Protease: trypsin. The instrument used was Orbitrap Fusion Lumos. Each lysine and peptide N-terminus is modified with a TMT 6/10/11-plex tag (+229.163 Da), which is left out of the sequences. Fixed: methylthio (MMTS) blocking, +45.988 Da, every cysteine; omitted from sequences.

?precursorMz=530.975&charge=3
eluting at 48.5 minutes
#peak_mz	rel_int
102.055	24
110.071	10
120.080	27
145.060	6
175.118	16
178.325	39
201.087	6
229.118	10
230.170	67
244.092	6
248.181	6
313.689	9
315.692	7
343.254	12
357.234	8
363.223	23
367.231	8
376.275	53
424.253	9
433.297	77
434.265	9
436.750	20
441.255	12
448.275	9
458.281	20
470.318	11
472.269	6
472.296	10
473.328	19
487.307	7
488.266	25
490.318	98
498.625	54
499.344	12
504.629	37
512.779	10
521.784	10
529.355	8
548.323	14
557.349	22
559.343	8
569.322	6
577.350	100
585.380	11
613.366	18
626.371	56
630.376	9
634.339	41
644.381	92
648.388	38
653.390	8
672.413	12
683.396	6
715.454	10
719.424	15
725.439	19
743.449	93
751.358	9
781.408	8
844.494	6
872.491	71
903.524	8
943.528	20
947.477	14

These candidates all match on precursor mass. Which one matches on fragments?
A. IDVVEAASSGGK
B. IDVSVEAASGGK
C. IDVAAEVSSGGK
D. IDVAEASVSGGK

B, which is IDVSVEAASGGK.

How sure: 99%
Explained peaks: 102.055 is immonium E | 145.060 is internal SG | 201.087 is internal EA | 229.118 is internal VE | 230.170 is intact tag | 315.692 is y5-H2O^2+ | 343.254 is b1 | 376.275 is y1 | 433.297 is y2 | 458.281 is b2 | 490.318 is y3 | 529.355 is a3 | 557.349 is b3 | 559.343 is y4-H2O | 577.350 is y4 | 626.371 is b4-H2O | 630.376 is y5-H2O | 644.381 is b4 | 648.388 is y5 | 715.454 is a5 | 719.424 is y6 | 725.439 is b5-H2O | 743.449 is b5 | 844.494 is a6 | 872.491 is b6 | 943.528 is b7